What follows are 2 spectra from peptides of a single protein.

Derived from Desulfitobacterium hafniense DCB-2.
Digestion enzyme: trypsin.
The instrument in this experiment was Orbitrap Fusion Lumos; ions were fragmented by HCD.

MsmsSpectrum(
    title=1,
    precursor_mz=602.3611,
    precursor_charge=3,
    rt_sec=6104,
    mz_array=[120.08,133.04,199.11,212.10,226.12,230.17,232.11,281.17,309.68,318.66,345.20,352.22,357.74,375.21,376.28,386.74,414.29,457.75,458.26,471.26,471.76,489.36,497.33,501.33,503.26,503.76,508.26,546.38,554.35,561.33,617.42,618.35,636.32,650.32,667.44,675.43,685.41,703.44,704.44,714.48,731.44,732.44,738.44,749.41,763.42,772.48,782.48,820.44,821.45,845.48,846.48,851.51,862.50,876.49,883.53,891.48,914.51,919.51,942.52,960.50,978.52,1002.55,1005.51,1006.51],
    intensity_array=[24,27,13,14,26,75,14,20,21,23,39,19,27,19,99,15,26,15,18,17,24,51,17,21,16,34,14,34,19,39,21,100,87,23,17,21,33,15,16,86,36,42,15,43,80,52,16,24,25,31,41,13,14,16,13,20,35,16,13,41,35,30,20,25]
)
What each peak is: whole tag = 230.17, b1 = 345.20, y4(2+) = 357.74, y1 = 376.28, y2 = 489.36, b2 = 508.26, y3 = 617.42, b3 = 636.32, y4 = 714.48, b4 = 749.41, b5 = 820.44, b5 M+1 = 821.45, b6 = 891.48, b7-H2O = 960.50, b7 = 978.52
Leading candidate: (+229.16)-N(+0.98)YQLAASLPQLK(+229.16)
Match confidence: 99%

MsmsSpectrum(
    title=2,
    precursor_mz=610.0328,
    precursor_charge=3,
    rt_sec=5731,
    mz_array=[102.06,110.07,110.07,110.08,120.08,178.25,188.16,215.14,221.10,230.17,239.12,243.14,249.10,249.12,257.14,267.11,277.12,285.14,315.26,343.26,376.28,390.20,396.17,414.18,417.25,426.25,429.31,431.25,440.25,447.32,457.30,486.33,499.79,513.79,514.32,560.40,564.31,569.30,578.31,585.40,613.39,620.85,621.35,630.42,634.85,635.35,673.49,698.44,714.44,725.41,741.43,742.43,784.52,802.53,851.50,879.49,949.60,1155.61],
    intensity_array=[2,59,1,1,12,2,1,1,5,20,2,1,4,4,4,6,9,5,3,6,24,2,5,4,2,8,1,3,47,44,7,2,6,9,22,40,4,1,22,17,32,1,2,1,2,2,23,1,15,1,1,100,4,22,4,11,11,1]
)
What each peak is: immonium E = 102.06, immonium H = 110.07, immonium F = 120.08, internal EI-CO = 215.14, whole tag = 230.17, internal EH-CO = 239.12, internal EI = 243.14, internal EH-H2O = 249.10, internal FE-CO = 249.12, internal HF-CO = 257.14, internal EH = 267.11, internal FE = 277.12, internal HF = 285.14, a1 = 315.26, b1 = 343.26, y1 = 376.28, internal FEI = 390.20, internal EHF-H2O = 396.17, internal EHF = 414.18, a2 = 429.31, b6-H2O(2+) = 431.25, b6(2+) = 440.25, y2 = 447.32, b2 = 457.30, a3 = 486.33, b7(2+) = 513.79, b3 = 514.32, y3 = 560.40, b8-H2O(2+) = 569.30, b8(2+) = 578.31, a4 = 585.40, b4 = 613.39, b9(2+) = 634.85, b9(2+) M+1 = 635.35, y4 = 673.49, a5 = 714.44, b5-NH3 = 725.41, b5 = 742.43, y5-H2O = 784.52, y5 = 802.53, a6 = 851.50, b6 = 879.49, y6 = 949.60, b8 = 1155.61
Leading candidate: (+229.16)-LNGVEHFEILAK(+229.16)
Match confidence: 99%

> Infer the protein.
2-dehydropantoate 2-reductase (Dhaf_0294, B8G0U3).

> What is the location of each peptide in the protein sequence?
NYQLAASLPQLK (78-89), LNGVEHFEILAK (102-113).

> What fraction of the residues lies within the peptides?
24 of the 307 residues, or 8%.